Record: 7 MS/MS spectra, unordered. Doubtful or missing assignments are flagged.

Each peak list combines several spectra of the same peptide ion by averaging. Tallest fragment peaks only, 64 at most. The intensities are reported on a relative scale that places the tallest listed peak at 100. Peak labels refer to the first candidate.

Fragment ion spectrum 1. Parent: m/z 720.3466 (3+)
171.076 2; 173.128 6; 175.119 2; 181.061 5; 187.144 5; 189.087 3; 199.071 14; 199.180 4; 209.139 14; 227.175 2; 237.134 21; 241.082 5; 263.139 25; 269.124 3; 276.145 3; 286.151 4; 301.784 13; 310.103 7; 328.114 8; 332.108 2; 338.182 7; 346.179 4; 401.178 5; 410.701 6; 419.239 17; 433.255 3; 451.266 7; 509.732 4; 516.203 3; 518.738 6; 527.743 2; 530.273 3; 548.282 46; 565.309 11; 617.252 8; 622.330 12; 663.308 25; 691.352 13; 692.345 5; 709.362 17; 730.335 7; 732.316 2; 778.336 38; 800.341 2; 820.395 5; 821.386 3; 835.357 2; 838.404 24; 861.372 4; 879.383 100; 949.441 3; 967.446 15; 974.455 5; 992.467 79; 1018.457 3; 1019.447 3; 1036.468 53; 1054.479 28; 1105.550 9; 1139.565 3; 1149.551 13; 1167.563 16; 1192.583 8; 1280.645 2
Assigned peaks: 263.139 is y2; 419.239 is y3; 548.282 is y4; 663.308 is y5; 778.336 is y6; 879.383 is y7; 992.467 is y8; 1105.550 is y9; 1192.583 is y10; 237.134 is b2; 338.182 is b3; 451.266 is b4; 565.309 is b5; 622.330 is b6; 709.362 is b7; 838.404 is b8; 967.446 is b9; 1054.479 is b10; 527.743 is b10^2+; 1167.563 is b11; 1280.645 is b12; 691.352 is b13^2+; 530.273 is y4-H2O; 861.372 is y7-H2O; 974.455 is y8-H2O; 433.255 is b4-H2O; 346.179 is b7-H2O^2+; 820.395 is b8-H2O; 410.701 is b8-H2O^2+; 949.441 is b9-H2O; 1036.468 is b10-H2O; 518.738 is b10-H2O^2+; 1149.551 is b11-H2O; 209.139 is a2; 1139.565 is a11; 199.180 is internal II-CO; 227.175 is internal II; 286.151 is internal ER; 332.108 is internal TDD; 401.178 is internal DER; 516.203 is internal DDER; 821.386 is b8-H2O isotope
Likeliest peptide: HVTLNGSEESIITDDERPF
Match probability: 99%
Theoretical neutral mass: 2158.0178 Da | Bonds covered: 16 of 18

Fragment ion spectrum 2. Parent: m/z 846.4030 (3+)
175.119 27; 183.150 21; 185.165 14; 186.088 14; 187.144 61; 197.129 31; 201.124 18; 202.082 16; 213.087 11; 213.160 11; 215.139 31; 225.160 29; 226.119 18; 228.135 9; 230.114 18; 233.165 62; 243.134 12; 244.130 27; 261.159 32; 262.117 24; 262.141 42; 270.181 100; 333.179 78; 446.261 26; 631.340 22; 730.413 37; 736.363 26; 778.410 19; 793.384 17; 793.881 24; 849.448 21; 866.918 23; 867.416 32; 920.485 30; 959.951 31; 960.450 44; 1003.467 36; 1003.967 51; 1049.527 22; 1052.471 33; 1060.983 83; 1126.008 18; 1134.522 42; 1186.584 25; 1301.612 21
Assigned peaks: 262.141 is y2; 333.179 is y3; 446.261 is y4; 631.340 is y6; 778.410 is y7; 849.448 is y8; 920.485 is y9; 1049.527 is y10; 1186.584 is y11; 1301.612 is y12; 736.363 is y14^2+; 793.881 is y15^2+; 867.416 is y16^2+; 960.450 is y18^2+; 1003.967 is y19^2+; 1060.983 is y20^2+; 1134.522 is y21^2+; 270.181 is b3; 244.130 is y2-H2O; 1052.471 is y20-NH3^2+; 1126.008 is y21-NH3^2+; 185.165 is internal VL-CO; 186.088 is internal NA; 202.082 is internal NS; 213.160 is internal VL; 233.165 is internal LF-CO; 261.159 is internal LF; 262.117 is internal FN
Likeliest peptide: GVLFNSGEFN[+0.9840]GLDHEAAFNAIADK
Match probability: 75%
Also possible: GVLFN[+0.9840]SGEFNGLDHEAAFNAIADK 25%
From protein: Leucine--tRNA ligase (leuS, P07813) | Position in protein: 379-402 | Protein's organism: Escherichia coli

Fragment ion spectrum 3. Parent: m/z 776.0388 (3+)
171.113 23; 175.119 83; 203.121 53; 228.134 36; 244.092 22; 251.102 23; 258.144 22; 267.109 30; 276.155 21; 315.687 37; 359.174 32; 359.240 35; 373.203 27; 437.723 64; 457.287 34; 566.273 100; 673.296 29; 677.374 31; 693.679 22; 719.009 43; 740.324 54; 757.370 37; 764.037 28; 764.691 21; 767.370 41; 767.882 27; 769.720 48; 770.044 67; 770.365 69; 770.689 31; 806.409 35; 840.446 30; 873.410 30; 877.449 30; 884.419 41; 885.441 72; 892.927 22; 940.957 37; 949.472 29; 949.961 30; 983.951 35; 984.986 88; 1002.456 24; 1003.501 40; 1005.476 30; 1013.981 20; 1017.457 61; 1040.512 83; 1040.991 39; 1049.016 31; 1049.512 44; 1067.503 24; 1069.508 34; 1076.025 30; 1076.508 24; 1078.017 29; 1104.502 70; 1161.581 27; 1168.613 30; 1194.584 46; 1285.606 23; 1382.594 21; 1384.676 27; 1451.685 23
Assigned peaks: 175.119 is y1; 359.240 is y3; 315.687 is y5^2+; 373.203 is y6^2+; 437.723 is y7^2+; 566.273 is y10^2+; 892.927 is y16^2+; 171.113 is b2; 228.134 is b3; 1076.508 is b22^2+; 884.419 is y16-NH3^2+; 1005.476 is y19-H2O^2+; 1040.991 is y20-H2O^2+; 1069.508 is y21-H2O^2+; 1067.503 is b22-H2O^2+; 770.044 is precursor-H2O^3+; 770.365 is precursor-NH3^3+; 244.092 is internal GAN[+0.9840]; 770.689 is precursor-NH3^3+ isotope
Likeliest peptide: GLGAGAN[+0.9840]PEVGRN[+0.9840]AADEDRDALR
Match probability: 90%
Theoretical neutral mass: 2325.0945 Da | Bonds covered: 9 of 22 | From protein: Cell division protein FtsZ (ftsZ, P0A9A6) | Position in protein: 67-89 | Protein's organism: Escherichia coli

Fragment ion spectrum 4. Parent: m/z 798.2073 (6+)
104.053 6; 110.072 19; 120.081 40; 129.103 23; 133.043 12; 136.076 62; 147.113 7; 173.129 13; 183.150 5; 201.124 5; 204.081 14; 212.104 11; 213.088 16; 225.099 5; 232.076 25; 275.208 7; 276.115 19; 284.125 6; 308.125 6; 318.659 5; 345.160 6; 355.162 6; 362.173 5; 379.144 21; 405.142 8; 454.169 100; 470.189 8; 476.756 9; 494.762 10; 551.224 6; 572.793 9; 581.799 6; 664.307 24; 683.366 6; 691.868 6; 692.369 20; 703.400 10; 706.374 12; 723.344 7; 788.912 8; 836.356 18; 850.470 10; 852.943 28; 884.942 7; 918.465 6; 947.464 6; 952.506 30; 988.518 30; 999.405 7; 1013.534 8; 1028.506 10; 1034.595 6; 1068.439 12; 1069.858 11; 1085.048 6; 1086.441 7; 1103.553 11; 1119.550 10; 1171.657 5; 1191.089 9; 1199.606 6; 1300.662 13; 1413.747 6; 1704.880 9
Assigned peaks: 147.113 is y1; 275.208 is y2; 703.400 is y6; 850.470 is y7; 1013.534 is y8; 1199.606 is y9; 1300.662 is y10; 1413.747 is y11; 1704.880 is y14; 852.943 is y14^2+; 918.465 is y15^2+; 1028.506 is y17^2+; 1085.048 is y18^2+; 1191.089 is y20^2+; 1069.858 is y28^3+; 225.099 is b2; 454.169 is b4; 551.224 is b5; 276.115 is b5^2+; 664.307 is b6; 836.356 is b8; 129.103 is y1-H2O; 1068.439 is b10-H2O; 173.129 is internal SI-CO; 201.124 is internal SI; 204.081 is internal C[+57.0215]A-CO; 212.104 is internal NP; 213.088 is internal PD; 232.076 is internal C[+57.0215]A; 284.125 is internal PDA; 308.125 is internal GYS; 345.160 is internal IC[+57.0215]A; 355.162 is internal PDAA; 379.144 is internal C[+57.0215]AF; 470.189 is internal PDAAD; 104.053 is imm(M); 110.072 is imm(H); 120.081 is imm(F); 133.043 is imm(C(cam)); 136.076 is imm(Y)
Likeliest peptide: HSDNPLN[+0.9840]GYSIC[+57.0215]AFPDAADKQTPDIGYMPGHLTWYFGEELKK
Match probability: 99%
Theoretical neutral mass: 4783.1999 Da | Bonds covered: 19 of 41

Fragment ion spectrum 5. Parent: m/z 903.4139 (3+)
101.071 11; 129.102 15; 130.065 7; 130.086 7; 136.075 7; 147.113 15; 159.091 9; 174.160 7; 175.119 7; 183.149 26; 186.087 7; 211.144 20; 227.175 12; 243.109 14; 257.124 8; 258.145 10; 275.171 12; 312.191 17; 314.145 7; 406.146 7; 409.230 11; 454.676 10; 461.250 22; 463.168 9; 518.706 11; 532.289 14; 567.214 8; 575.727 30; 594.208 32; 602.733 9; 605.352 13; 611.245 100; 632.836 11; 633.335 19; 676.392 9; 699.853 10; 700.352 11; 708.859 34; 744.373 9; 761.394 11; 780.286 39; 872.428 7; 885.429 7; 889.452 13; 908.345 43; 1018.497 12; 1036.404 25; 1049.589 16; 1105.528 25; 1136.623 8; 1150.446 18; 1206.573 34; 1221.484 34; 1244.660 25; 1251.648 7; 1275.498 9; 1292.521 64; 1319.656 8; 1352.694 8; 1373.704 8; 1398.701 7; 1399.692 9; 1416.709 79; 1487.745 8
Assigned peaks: 147.113 is y1; 275.171 is y2; 461.250 is y3; 532.289 is y4; 633.335 is y5; 761.394 is y6; 889.452 is y7; 1018.497 is y8; 1105.528 is y9; 1206.573 is y10; 1319.656 is y11; 1416.709 is y12; 708.859 is y12^2+; 1487.745 is y13; 744.373 is y13^2+; 908.345 is b8; 454.676 is b8^2+; 1036.404 is b9; 518.706 is b9^2+; 1150.446 is b10; 575.727 is b10^2+; 1221.484 is b11; 611.245 is b11^2+; 1292.521 is b12; 129.102 is y1-H2O; 130.086 is y1-NH3; 258.145 is y2-NH3; 872.428 is y7-NH3; 1398.701 is y12-H2O; 1399.692 is y12-NH3; 699.853 is y12-H2O^2+; 700.352 is y12-NH3^2+; 567.214 is b10-NH3^2+; 602.733 is b11-NH3^2+; 1275.498 is b12-NH3; 183.149 is internal PL-CO; 186.087 is internal NA; 211.144 is internal PL; 243.109 is internal QN; 257.124 is internal QQ; 312.191 is internal PLT; 314.145 is internal QNA; 463.168 is internal M[+15.9949]WQ[+0.9840]; 101.071 is imm(Q); 159.091 is imm(W)
Likeliest peptide: HGGHGM[+15.9949]WQ[+0.9840]QNAAPLTSEQQTAWQK
Match probability: 60%
Also possible: HGGHGM[+15.9949]WQQN[+0.9840]AAPLTSEQQTAWQK 35%
From protein: Signaling pathway modulator ZraP (zraP, P0AAA9) | Position in protein: 27-50 | Protein's organism: Escherichia coli

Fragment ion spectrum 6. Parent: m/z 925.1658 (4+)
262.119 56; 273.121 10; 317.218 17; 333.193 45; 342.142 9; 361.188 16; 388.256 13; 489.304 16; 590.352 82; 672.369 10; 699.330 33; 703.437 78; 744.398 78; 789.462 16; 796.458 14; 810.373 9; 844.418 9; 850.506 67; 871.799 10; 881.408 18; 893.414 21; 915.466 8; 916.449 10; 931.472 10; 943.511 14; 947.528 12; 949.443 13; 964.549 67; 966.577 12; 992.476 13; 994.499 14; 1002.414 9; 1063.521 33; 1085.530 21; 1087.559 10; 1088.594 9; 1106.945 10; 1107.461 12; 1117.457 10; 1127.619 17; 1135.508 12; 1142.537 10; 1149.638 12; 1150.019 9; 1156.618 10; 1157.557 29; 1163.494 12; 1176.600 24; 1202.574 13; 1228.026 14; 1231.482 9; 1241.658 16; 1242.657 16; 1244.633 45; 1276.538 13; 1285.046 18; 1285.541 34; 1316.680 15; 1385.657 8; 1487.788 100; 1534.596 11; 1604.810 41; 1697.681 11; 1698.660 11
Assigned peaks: 317.218 is y3; 388.256 is y4; 489.304 is y5; 590.352 is y6; 703.437 is y7; 850.506 is y8; 964.549 is y9; 1127.619 is y10; 273.121 is b3; 1117.457 is b10; 1698.660 is b15; 1107.461 is b21^2+; 947.528 is y9-NH3; 342.142 is b4-H2O
Likeliest peptide: GNTSLYDHNDN[+0.9840]TSDYSKN[+0.9840]GAGIEN[+0.9840]YNFITTAGLK
Match probability: 75%
Also possible: GNTSLYDHNDNTSDYSKN[+0.9840]GAGIEN[+0.9840]YN[+0.9840]FITTAGLK 10%; something unlisted 15%

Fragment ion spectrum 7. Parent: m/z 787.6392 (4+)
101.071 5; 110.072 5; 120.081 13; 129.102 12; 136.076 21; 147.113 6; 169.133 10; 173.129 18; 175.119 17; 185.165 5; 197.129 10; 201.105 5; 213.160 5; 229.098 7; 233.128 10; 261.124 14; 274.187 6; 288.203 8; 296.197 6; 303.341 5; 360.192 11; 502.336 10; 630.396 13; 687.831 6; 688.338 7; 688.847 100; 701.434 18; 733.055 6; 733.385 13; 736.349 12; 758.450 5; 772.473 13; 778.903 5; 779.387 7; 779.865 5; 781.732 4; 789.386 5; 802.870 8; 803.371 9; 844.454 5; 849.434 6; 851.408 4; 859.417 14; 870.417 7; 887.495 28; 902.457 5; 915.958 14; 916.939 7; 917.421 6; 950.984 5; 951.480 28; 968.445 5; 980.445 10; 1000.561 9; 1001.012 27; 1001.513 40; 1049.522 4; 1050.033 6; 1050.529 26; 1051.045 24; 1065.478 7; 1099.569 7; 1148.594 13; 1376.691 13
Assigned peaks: 175.119 is y1; 288.203 is y2; 502.336 is y4; 630.396 is y5; 701.434 is y6; 772.473 is y7; 887.495 is y8; 1000.561 is y9; 1001.012 is y18^2+; 1049.522 is y19^2+; 736.349 is b6; 849.434 is b7; 1050.529 is b9; 980.445 is b17^2+; 870.417 is y16-NH3^2+; 687.831 is b12-NH3^2+; 1065.478 is b19-H2O^2+; 101.071 is imm(Q); 110.072 is imm(H); 120.081 is imm(F); 688.338 is b12-NH3^2+ isotope; 1001.513 is y18^2+ isotope; 1050.033 is y19^2+ isotope
Likeliest peptide: GRFDM[+15.9949]IISNPPFHDGMQTSLDAAQTLIR
Match probability: 90%
Theoretical neutral mass: 3146.5277 Da | Bonds covered: 13 of 27 | From protein: Ribosomal RNA small subunit methyltransferase C (rsmC, P39406) | Position in protein: 260-287 | Protein's organism: Escherichia coli

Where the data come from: The origin of the sample is Escherichia coli. Frag. method: HCD.